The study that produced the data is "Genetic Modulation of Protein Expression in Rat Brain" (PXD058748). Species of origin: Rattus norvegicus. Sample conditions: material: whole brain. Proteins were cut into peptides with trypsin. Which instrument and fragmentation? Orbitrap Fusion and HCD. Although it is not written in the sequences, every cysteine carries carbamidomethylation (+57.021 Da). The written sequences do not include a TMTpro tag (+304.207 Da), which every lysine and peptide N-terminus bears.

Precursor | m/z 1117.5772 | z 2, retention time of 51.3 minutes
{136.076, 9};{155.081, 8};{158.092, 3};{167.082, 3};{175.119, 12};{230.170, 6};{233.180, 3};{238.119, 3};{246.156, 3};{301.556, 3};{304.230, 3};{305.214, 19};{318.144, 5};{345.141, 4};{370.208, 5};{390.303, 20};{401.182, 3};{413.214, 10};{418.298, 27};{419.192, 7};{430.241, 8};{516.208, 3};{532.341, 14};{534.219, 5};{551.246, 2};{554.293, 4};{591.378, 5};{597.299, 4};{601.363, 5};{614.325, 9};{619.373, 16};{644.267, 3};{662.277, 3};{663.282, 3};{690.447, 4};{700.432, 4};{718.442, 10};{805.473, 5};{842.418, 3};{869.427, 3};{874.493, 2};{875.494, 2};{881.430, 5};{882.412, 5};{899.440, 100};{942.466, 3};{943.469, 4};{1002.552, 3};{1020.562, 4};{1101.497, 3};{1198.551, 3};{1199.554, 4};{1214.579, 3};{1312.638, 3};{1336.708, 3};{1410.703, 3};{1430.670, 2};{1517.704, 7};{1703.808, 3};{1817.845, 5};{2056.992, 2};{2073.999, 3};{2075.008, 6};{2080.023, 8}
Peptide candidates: {"INSVSSQLSDGPMPSPSAR": "99%"}
Modified residues: only the fixed ones; Calculated mass: 2233.1333 Da; Precursor mass error: +2.9 ppm; Bonds covered: 13 of 18; Neutral mass: 2233.140 Da
Fragment ions: 175.119 = y_1, 246.156 = y_2, 430.241 = y_4, 614.325 = y_6, 842.418 = y_8, 899.440 = y_9, 1101.497 = y_11, 1214.579 = y_12, 418.298 = b_1, 532.341 = b_2, 619.373 = b_3, 718.442 = b_4, 805.473 = b_5, 1020.562 = b_7, 158.092 = y_1-NH3, 413.214 = y_4-NH3, 597.299 = y_6-NH3, 881.430 = y_9-H2O, 882.412 = y_9-NH3, 601.363 = b_3-H2O, 700.432 = b_4-H2O, 874.493 = b_6-H2O, 1002.552 = b_7-H2O, 390.303 = a_1, 591.378 = a_3, 690.447 = a_4, 155.081 = GP internal, 305.214 = cleaved tag, 875.494 = b_6-H2O isotope